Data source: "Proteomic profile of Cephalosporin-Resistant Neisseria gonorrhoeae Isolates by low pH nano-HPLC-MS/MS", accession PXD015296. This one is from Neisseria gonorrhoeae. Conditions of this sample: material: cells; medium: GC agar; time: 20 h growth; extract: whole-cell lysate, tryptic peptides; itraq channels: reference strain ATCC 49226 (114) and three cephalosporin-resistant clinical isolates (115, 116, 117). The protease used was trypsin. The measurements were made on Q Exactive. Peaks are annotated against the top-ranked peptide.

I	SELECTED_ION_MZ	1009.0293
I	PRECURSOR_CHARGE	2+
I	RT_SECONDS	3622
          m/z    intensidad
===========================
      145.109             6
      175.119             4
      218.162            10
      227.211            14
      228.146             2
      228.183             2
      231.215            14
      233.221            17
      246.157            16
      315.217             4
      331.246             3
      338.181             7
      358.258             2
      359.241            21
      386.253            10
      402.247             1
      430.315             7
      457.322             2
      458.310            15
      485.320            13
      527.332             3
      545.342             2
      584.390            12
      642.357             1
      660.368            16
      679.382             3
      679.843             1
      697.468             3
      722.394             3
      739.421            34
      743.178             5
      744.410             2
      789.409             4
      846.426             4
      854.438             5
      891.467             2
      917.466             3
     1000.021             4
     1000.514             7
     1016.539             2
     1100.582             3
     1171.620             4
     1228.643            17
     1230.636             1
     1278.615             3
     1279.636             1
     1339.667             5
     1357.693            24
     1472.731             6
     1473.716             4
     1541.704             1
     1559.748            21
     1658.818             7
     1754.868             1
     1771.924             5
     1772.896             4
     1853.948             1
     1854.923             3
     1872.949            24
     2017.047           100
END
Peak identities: 175.12 is y1 +R; 338.18 is y2 +Y; 739.42 is y4 +K(+144.10)E; 854.44 is y5 +D; 1100.58 is y7 +VF; 1171.62 is y8 +A; 1228.64 is y9 +G; 1357.69 is y10 +E; 1472.73 is y11 +D; 1559.75 is y12 +S; 1658.82 is y13 +V; 246.16 is b1 +(+144.10)-T; 359.24 is b2 +L; 458.31 is b3 +V; 545.34 is b4 +S; 660.37 is b5 +D; 789.41 is b6 +E; 846.43 is b7 +G; 917.47 is b8 +A; 1016.54 is b9 +V; 1278.62 is b11 +FD; 722.39 is y4-NH3; 1339.67 is y10-H2O; 1754.87 is y14-NH3; 527.33 is b4-H2O; 642.36 is b5-H2O; 218.16 is a1; 331.25 is a2; 430.32 is a3; 1000.02 is precursor-H2O++; 1000.51 is precursor-NH3++; 2017.05 is precursor; 402.25 is K(+144.10)E internal; 145.11 is intact tag
Candidates:
1. (+144.10)-TLVSDEGAVFDK(+144.10)EYR | 99%
Mods: an iTRAQ 4-plex tag on the N-terminus and an iTRAQ 4-plex tag on K12 | Mass error: +1.6 ppm | Backbone bonds with an ion: 13 of 14 | Residues whose order the peaks leave open: K12-E13